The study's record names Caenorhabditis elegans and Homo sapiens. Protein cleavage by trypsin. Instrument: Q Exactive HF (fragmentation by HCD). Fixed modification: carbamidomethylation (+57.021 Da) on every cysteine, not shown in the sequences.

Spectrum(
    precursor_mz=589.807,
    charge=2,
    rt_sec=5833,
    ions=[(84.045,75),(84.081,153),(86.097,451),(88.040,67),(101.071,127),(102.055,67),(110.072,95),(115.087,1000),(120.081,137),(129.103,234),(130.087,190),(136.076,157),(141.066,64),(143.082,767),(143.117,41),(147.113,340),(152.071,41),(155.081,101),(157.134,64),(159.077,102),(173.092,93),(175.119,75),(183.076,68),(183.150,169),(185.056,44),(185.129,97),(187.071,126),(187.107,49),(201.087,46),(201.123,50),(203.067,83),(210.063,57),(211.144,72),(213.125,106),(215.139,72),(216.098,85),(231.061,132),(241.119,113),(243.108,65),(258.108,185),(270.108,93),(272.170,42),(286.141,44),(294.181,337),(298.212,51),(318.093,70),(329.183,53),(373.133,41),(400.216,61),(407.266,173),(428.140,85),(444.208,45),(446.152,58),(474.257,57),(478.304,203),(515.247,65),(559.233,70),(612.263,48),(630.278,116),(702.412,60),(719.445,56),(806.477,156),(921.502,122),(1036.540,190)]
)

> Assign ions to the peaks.
147.11: y1, 294.18: y2, 407.27: y3, 478.30: y4, 719.45: y6, 806.48: y7, 921.50: y8, 1036.54: y9, 143.08: b2, 258.11: b3, 373.13: b4, 129.10: y1-H2O, 130.09: y1-NH3, 702.41: y6-NH3, 115.09: a2, 157.13: internal LA-CO, 159.08: internal AD-CO, 185.06: internal DS-H2O, 185.13: internal LA, 187.07: internal AD, 203.07: internal DS, 216.10: internal SQ, 231.06: internal DD, 298.21: internal LAL, 318.09: internal DDS, 329.18: internal SQL, 400.22: internal SQLA, 444.21: internal DSQL, 446.15: internal DDSQ, 84.05: immonium Q-NH3, 84.08: immonium K-NH3, 86.10: immonium L/I, 88.04: immonium D, 101.07: immonium Q, 120.08: immonium F

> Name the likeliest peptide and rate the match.
#1 AADDSQLALFK (0.99)

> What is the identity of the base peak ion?
m/z 115.087, ion a2, the first 2 residues (AA), charge 1+, minus CO.

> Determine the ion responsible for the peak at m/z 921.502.
The ion observed at m/z 921.502 is y8. It represents the last 8 residues (DSQLALFK), charge 1+.

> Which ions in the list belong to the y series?
y1, y2, y3, y4, y6, y7, y8 and y9.